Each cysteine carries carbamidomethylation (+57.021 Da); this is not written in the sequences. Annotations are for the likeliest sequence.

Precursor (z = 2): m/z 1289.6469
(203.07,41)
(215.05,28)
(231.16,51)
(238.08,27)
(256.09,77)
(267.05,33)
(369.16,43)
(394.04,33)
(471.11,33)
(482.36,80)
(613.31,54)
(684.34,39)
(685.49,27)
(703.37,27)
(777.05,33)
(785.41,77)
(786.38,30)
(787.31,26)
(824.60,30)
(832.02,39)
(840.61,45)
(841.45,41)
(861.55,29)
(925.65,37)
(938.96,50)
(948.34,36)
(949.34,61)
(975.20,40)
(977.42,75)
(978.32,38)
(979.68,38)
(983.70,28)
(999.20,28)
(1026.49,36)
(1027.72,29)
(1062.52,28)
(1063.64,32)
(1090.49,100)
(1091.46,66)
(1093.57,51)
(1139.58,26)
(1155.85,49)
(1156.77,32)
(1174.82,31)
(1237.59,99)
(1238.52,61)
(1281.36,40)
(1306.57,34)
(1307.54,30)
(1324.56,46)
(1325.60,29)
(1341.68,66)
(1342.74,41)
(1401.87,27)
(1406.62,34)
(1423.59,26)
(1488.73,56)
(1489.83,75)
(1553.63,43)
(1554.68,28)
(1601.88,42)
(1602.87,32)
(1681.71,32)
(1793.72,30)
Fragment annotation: {"256.09": "y2", "369.16": "y3", "482.36": "y4", "613.31": "y5", "684.34": "y6", "785.41": "y7", "1026.49": "y9", "1155.85": "y10", "1341.68": "y12", "1488.73": "y13", "1601.88": "y14", "999.20": "y17 2+", "1174.82": "y20 2+", "231.16": "b2", "394.04": "b3", "977.42": "b8", "1090.49": "b9", "1237.59": "b10", "1324.56": "b11", "1423.59": "b12", "777.05": "b13 2+", "1793.72": "b15", "983.70": "b17 2+", "238.08": "y2-H2O", "1306.57": "b11-H2O", "703.37": "b12-H2O 2+", "203.07": "a2", "1062.52": "a9", "786.38": "y7 M+1", "978.32": "b8 M+1", "1091.46": "b9 M+1", "1156.77": "y10 M+1", "1238.52": "b10 M+1", "1307.54": "b11-H2O M+1", "1325.60": "b11 M+1", "1342.74": "y12 M+1", "1602.87": "y14 M+1"}
Peptide candidates:
#1 VMYMGEEHLFSVEQITAMLLTK(+8), probability 99%
Theoretical neutral mass: 2577.2772 Da | Precursor mass error: +0.8 ppm | Matched intensity: 63% | Protein: Heat shock protein 105 kDa (HSPH1, Q92598) | Residues: 103-124 | Order not shown by the fragments: V1-M2, M4-G5, E6-H8, Q14-I15, T21-K22

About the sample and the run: Origin (species): Homo sapiens. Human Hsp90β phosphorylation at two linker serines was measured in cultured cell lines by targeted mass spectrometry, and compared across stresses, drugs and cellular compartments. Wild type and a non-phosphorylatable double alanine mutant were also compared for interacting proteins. Run on Orbitrap Fusion. Fragment m/z values are accurate only to about 0.5.